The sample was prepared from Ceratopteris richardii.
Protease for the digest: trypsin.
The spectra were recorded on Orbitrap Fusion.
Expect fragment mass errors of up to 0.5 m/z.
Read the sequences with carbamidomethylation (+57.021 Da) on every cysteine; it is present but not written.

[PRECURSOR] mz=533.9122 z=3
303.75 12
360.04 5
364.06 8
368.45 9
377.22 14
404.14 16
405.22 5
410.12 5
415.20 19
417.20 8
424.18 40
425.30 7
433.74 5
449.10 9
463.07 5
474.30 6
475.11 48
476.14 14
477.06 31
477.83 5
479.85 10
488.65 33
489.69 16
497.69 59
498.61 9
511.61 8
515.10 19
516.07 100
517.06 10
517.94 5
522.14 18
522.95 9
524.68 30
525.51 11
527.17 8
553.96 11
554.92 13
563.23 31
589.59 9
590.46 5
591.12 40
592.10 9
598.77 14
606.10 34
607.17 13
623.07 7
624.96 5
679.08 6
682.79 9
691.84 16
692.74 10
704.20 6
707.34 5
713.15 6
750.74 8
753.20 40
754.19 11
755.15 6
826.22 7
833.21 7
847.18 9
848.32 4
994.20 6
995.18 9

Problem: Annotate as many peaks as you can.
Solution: y4+ = 404.14; y5+ +A = 475.11; y6+ +M = 606.10; y6++ = 303.75; y7+ +F = 753.20; y7++ = 377.22; b7++ = 360.04; b8+ +Q = 847.18; b8++ = 424.18; b9+ +F = 994.20; b9++ = 497.69; b10++ +M = 563.23; b11++ +A = 598.77; b13++ +AD = 691.84; b8-H2O++ = 415.20; b9-H2O++ = 488.65; b11-H2O++ = 589.59; b13-H2O++ = 682.79; y4+ isotope = 405.22; y5+ isotope = 476.14; y6+ isotope = 607.17; y7+ isotope = 754.19; b8+ isotope = 848.32

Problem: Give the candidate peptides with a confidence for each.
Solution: SHPQDGPQFMAADAK [very strong, 99%]

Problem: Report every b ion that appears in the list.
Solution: b7, b8, b9, b10, b11 and b13.